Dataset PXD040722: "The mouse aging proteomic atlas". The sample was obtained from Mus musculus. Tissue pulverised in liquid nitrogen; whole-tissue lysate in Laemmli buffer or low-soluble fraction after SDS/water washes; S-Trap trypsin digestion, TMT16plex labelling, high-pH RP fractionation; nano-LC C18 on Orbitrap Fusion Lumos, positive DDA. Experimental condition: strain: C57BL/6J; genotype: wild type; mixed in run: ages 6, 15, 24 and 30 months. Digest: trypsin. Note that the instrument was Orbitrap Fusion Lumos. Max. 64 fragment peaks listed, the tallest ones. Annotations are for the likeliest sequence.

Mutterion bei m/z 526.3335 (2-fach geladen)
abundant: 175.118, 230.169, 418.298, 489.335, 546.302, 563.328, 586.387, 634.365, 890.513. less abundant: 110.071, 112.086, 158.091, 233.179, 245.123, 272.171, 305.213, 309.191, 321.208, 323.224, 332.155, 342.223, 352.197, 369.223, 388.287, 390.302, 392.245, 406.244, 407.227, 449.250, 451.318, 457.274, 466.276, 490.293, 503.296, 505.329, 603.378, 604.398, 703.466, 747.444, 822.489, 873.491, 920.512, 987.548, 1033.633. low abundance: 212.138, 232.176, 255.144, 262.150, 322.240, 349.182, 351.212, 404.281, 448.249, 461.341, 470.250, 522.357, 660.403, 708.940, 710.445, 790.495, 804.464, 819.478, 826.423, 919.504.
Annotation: y1 175.118, y2 272.171, y3 369.223, y4 466.276, y5 563.328, y6 634.365, b1 418.298, b2 489.335, b3 586.387, y1-NH3 158.091, y2-NH3 255.144, y3-H2O 351.212, y3-NH3 352.197, y4-NH3 449.250, y5-NH3 546.302, a1 390.302, a2 461.341, R-NH3 immonium 112.086, cleaved tag 305.213
Suggested sequence: [+304.2071]-LAPPPPR
Assignment confidence: firm, 99%
Modifications: a TMTpro tag on the N-terminus
Calculated monoisotopic mass: 1050.6511 Da
Mass error: +1.3 ppm
Cleavages seen: 6 of 6
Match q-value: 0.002
Protein: Mitochondrial import inner membrane translocase subunit TIM50 (Timm50, Q9D880)
Residues: 26-32
Neutral mass: 1050.652 Da
Order taken from the database: none